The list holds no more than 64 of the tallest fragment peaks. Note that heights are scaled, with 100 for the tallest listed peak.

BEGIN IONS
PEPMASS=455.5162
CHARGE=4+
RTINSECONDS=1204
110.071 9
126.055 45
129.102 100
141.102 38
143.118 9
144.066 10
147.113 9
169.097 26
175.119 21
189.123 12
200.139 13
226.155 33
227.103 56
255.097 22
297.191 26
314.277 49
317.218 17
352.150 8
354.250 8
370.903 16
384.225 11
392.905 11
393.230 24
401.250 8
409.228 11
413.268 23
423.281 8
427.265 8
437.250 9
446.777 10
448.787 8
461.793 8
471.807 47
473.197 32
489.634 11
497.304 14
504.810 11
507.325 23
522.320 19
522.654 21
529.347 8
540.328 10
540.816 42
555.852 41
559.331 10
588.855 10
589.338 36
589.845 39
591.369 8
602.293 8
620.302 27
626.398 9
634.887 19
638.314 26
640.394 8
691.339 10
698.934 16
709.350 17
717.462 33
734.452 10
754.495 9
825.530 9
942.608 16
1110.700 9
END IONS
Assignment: (+42.01)-PDPAKSAPAPKKGSKKAV
Probability: 99%
Runners-up: nothing close
Chemical formula: C81H139N23O24
Calculated mass: 1818.0363 Da
Share of listed intensity explained: 43%
Cleavages seen: 12 of 17
Observed mass: 1818.036 Da
Assigned peaks: 227.103 is a2; 471.807 is y9++; 555.852 is y11++; 717.462 is y7; 620.302 is b6-H2O; 297.191 is int PAK; 638.314 is b6; 507.325 is y10++; 255.097 is b2; 522.654 is y16+++ M+1; 522.320 is y16+++; 634.887 is y13++; 709.350 is b7; 317.218 is y3; 370.903 is y11+++; 942.608 is y9; 698.934 is y14++; 189.123 is y2; 384.225 is int PAKS; 691.339 is b7-H2O; 734.452 is y15++; 1110.700 is y11; 626.398 is int PKKGSK; 423.281 is y8++; 352.150 is b3; 401.250 is int KKGS; 591.369 is y12++; 354.250 is int PKK

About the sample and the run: organism=Homo sapiens. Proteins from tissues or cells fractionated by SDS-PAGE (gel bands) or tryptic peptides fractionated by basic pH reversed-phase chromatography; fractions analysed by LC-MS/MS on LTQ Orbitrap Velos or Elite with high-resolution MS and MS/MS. The sample: clinical group: histologically normal; time: adult; material: frontal cortex; extract: basic reversed-phase peptide fractionation; method: basic reversed-phase fractionation, LTQ Orbitrap Elite; fraction: 12. These are HCD spectra.